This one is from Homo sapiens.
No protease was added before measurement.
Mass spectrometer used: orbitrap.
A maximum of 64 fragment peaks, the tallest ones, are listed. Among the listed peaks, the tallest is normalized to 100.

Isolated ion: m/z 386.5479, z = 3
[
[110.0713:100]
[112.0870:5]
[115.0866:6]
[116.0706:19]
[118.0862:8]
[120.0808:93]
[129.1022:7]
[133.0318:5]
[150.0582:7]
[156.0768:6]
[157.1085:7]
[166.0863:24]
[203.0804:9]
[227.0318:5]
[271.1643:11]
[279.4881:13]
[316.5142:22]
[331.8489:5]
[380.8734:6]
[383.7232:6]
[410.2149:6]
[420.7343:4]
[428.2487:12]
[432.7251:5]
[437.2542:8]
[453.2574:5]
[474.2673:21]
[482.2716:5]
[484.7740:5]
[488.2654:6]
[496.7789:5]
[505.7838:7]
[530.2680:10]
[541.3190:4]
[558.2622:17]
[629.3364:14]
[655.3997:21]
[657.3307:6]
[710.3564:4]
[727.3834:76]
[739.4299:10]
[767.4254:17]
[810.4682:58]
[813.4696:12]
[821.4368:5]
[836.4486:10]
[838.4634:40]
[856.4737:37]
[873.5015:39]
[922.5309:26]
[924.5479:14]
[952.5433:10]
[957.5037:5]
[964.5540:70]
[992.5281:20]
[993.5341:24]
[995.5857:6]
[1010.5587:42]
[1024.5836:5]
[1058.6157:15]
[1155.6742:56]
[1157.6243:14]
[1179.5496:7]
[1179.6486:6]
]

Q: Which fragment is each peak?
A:
166.0863  y1 +F
157.1085  b2^2 +RR
541.3190  b4 +LD
271.1643  b4^2
428.2487  b7^2 +RSA
496.7789  b8^2 +H
767.4254  b6-NH3
383.7232  b6-H2O^2
838.4634  b7-NH3
488.2654  b8-NH3^2
380.8734  precursor-NH3^3
1157.6243  precursor
110.0713  immonium H
112.0870  immonium R-NH3
120.0808  immonium F

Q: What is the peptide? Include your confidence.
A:
1) RRLDRSAHF (very likely)